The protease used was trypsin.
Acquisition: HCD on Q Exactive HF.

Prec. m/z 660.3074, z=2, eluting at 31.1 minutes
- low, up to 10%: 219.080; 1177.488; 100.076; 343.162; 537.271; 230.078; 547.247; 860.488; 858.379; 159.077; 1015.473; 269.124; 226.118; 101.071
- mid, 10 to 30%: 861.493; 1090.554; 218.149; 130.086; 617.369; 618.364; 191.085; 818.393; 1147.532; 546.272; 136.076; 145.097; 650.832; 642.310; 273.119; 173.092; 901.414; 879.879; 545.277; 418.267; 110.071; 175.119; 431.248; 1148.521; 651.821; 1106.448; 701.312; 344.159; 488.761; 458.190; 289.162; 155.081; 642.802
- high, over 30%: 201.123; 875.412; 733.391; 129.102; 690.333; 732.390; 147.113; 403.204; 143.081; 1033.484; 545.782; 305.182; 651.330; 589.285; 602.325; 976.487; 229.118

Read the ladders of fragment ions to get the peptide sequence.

The precursor ion (m/z 660.3074, charge 2+) has a neutral mass of 1318.600 Da.

For the y series, read from the C-terminus and start from water plus a proton (19.018):
y1 175.119: +156.101 = R
y2 289.162: +114.043 = N
y? 403.204: +114.042 = perhaps N, or G + G
y? 589.285: +186.081 = W
y? 690.333: +101.048 = T
y? 818.393: +128.060 = Q
y? 875.412: +57.019 = G
y? 1033.484: +158.072 = a gap that fits A + S, or G + T (order open)
y? 1147.532: +114.048 = N
MH+ minus the last y ion: 172.08 = a gap that fits A + T (order open)

b series (read from the N-terminus; start 1.007, a proton):
b2 173.092: +172.085 = a gap that fits A + T (order open)
b4 344.159: +171.067 = a gap that fits G + N (order open)

From b 344.159, y 1033.484 and the neutral mass: 57.03 = G
From b 344.159, y 875.412 and the neutral mass: 101.04 = T

Together the steps give [gap 172.085]NGTGQTW[gap 114.042]NR, with each open stretch written as its mass.

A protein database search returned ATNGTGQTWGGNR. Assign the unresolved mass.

172.085: AT, 172.085 by calculation
114.042: GG, 114.043 by calculation
Total: 1318.601 Da calculated, 1318.600 Da from the precursor.

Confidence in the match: very high
Labelled peaks:
101.071 Imm-Q
145.097 a2
155.081 b2-H2O
173.092 b2
175.119 y1
269.124 b3-H2O
273.119 internal TNG
289.162 y2
344.159 b4
403.204 y4
589.285 y5
690.333 y6
818.393 y7
858.379 y8-NH3
875.412 y8
1015.473 y10-H2O
1033.484 y10
1147.532 y11